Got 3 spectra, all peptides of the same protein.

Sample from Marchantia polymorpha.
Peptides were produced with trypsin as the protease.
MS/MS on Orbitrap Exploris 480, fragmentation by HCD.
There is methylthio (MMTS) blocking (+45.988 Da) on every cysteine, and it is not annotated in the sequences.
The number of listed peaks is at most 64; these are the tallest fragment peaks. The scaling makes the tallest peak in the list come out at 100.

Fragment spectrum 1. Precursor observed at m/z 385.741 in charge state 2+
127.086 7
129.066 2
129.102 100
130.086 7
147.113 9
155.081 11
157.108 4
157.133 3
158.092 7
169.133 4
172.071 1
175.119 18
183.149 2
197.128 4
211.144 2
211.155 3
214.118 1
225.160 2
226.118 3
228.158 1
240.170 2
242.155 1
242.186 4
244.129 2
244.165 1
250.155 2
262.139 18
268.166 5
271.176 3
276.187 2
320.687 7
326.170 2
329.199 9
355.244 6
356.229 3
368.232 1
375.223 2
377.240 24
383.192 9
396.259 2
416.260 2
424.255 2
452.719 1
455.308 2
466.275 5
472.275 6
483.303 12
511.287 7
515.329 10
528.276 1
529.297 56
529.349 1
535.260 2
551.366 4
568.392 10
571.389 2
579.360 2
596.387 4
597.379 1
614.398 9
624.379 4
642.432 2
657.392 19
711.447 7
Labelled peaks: 147.113 -> y1; 262.139 -> y2; 375.223 -> y3; 472.275 -> y4; 529.297 -> y5; 657.392 -> y6; 329.199 -> y6(2+); 242.186 -> b2; 396.259 -> b4; 129.102 -> y1-H2O; 130.086 -> y1-NH3; 244.129 -> y2-H2O; 511.287 -> y5-H2O; 320.687 -> y6-NH3(2+); 225.160 -> b2-NH3; 268.166 -> int. GPI; 326.170 -> int. PID; 383.192 -> int. GPID
Proposed sequence: LKGPIDK, 99%

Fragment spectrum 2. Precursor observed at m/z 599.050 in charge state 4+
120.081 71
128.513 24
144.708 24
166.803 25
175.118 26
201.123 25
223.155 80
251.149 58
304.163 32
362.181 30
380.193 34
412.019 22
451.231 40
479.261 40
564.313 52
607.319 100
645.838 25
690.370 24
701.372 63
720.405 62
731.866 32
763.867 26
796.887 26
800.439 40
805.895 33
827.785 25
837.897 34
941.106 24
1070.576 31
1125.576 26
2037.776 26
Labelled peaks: 175.118 -> y1; 304.163 -> y2; 451.231 -> y3; 564.313 -> y4; 701.372 -> y5; 800.439 -> y6; 1070.576 -> y9; 763.867 -> y13(2+); 251.149 -> b2; 380.193 -> b3; 479.261 -> b4; 607.319 -> b5; 720.405 -> b6; 731.866 -> y13-CH4SO(2+); 362.181 -> b3-H2O; 837.897 -> b15-H2O(2+); 223.155 -> a2; 120.081 -> F immonium
Proposed sequence: HIEVQIFGDM[Oxidation]HGNVVHLFER, 99%

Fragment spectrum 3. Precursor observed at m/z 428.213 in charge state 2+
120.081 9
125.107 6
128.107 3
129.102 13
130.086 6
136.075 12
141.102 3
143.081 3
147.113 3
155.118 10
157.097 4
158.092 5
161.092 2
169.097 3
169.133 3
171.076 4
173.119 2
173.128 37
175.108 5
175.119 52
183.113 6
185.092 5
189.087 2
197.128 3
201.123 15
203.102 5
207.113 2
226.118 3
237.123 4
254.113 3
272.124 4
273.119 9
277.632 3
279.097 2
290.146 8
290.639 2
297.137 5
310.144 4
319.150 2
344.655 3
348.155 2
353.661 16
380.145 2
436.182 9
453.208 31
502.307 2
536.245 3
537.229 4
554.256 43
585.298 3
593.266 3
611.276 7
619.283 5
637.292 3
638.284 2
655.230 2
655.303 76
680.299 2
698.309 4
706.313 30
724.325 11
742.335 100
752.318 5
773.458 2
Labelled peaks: 175.119 -> y1; 290.146 -> y2; 453.208 -> y3; 554.256 -> y4; 277.632 -> y4(2+); 655.303 -> y5; 742.335 -> y6; 201.123 -> b2; 158.092 -> y1-NH3; 273.119 -> y2-NH3; 436.182 -> y3-NH3; 536.245 -> y4-H2O; 537.229 -> y4-NH3; 637.292 -> y5-H2O; 319.150 -> y5-H2O(2+); 724.325 -> y6-H2O; 183.113 -> b2-H2O; 173.128 -> a2; 161.092 -> int. ST-CO; 171.076 -> int. ST-H2O; 175.108 -> int. TT-CO; 185.092 -> int. TT-H2O; 189.087 -> int. ST; 203.102 -> int. TT; 279.097 -> int. YD; 380.145 -> int. TYD; 136.075 -> Y immonium
Proposed sequence: LSTTYDR, 99%

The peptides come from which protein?
Methylcrotonoyl-CoA carboxylase subunit alpha, mitochondrial (AXG93_3437s1140, A0A176W0T2).

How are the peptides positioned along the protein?
LKGPIDK (73-79), HIEVQIFGDMHGNVVHLFER (283-302), LSTTYDR (616-622).

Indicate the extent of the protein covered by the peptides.
Covered residues: 34/803 (4%).